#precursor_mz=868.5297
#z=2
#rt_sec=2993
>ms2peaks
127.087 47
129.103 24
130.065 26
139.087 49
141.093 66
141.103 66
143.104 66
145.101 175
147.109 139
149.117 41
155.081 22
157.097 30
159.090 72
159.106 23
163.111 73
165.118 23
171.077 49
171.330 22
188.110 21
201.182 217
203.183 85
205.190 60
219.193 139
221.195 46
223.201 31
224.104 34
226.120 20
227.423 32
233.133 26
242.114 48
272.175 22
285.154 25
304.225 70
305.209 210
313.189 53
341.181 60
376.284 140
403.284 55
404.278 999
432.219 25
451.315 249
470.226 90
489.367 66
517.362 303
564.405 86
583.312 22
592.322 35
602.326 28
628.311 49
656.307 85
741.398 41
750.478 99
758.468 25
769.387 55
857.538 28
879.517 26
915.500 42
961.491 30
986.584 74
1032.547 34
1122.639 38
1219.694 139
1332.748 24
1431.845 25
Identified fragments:
451.315	y(1)
564.405	y(2)
750.478	y(3)
879.517	y(4)
1122.639	y(7)
1219.694	y(8)
404.278	b(1)
517.362	b(2)
758.468	b(5)
857.538	b(6)
986.584	b(7)
376.284	a(1)
489.367	a(2)
129.103	int(GV-CO)
157.097	int(GV)
224.104	int(PSG-H2O)
242.114	int(PSG)
341.181	int(PSGV)
159.090	immonium W
305.209	cleaved tag
Suggested sequence: (+304.21)-VIPSGVEWIK(+304.21) (confidence 0.99)
Formula: C68[13C]14H134N18[15N]2O20
Mass error: -2.6 ppm
Bond coverage: 8 of 9
Neutral mass: 1735.045 Da
Stretches of unproven order: S4-G5

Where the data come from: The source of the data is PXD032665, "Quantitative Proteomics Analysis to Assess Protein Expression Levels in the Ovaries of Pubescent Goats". The sample under study is from Capra hircus. Recorded for this sample: strain: Anhui white goat; material: ovary; itraq mix: prepubertal and pubertal ovaries. Protease used: trypsin. Spectra from Q Exactive HF.